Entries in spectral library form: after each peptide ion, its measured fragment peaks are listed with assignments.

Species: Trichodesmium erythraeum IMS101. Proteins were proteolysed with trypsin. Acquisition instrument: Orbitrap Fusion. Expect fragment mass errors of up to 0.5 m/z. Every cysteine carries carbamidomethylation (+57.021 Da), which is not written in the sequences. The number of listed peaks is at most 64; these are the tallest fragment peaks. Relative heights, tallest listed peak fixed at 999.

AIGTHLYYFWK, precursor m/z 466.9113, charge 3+
128.85   196
130.16   284
136.03   237 = imm Y
146.93   174 = y1+
157.10   999 = a2+
159.02   735 = imm W
173.04   276
174.93   183
185.02   187 = b2+
223.09   180
242.11   132 = b3+
251.03   184
277.07   128
284.17   132
288.20   314 = b6-H2O++
296.10   429
297.09   147
298.07   180
308.03   141
325.01   132
326.04   139
327.05   171
327.98   175
333.11   618 = y2+
334.11   203
344.97   163
352.06   133
355.02   141
359.56   133
361.09   140
362.93   236
364.18   128
391.12   154
397.95   187
401.00   143
409.07   138
413.20   137
421.08   168
425.75   144
433.01   209
449.05   143
474.13   273
480.15   280 = y3+ or b5+
500.09   149
513.09   169
514.17   216
519.70   148
524.54   131
528.33   167
528.68   140 = y7++
541.51   140
564.65   181
573.24   135
577.31   159
607.81   136 = y9++
643.23   183 = y4+
735.31   136
736.21   145
772.30   142
773.33   164
806.30   286 = y5+
882.25   215
883.30   142
919.41   275 = y6+ or b8+
Match probability: 99%